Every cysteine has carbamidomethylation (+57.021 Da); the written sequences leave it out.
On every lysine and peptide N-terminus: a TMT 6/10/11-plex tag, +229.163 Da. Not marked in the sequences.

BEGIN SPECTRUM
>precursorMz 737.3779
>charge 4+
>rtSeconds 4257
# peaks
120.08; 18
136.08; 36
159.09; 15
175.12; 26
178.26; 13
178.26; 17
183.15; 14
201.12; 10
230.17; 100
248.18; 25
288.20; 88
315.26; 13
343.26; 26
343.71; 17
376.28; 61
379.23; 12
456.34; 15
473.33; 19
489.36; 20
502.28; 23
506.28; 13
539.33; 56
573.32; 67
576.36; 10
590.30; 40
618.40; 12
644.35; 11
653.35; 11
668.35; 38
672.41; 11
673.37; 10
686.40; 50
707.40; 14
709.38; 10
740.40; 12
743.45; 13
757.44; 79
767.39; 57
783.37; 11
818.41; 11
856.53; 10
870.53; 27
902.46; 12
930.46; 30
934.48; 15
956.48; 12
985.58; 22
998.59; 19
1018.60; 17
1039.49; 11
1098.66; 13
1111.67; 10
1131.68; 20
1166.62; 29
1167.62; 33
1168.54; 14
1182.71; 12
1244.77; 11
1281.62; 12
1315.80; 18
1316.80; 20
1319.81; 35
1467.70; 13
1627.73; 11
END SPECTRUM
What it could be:
* SNAALALQLAHCWLEQQDHQDIR, very strong, 99%
Mods: only the fixed ones | Elemental formula: C124[13C]4H201N38[15N]O39S | Mass error: +1.9 ppm | Bonds covered: 17 of 22 | Measured neutral mass: 2945.482 Da | Order not fixed by the main ion series: S1-A3, H19-D21
Peak assignments: [(230.17, "cleaved tag"), (288.20, "y2"), (757.44, "b6"), (573.32, "b4"), (686.40, "b5"), (668.35, "y5"), (870.53, "b7"), (175.12, "y1"), (502.28, "b3"), (998.59, "b8"), (159.09, "imm. W"), (1168.54, "y9"), (1467.70, "y11"), (740.40, "b12++"), (1182.71, "b10"), (1281.62, "y10"), (783.37, "y6"), (1039.49, "y8"), (1627.73, "y12"), (1111.67, "b9")]

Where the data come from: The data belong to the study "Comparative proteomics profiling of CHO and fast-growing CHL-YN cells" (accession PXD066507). The sample derives from Cricetulus griseus. The sample: tmt channels: CHO-K1-IgG cells, CHL-YN-IgG cells, lung tissue (triplicates); fraction: 12. enzyme=trypsin. The peptide ions were fragmented by HCD; the mass spectrometer was Orbitrap Fusion Lumos.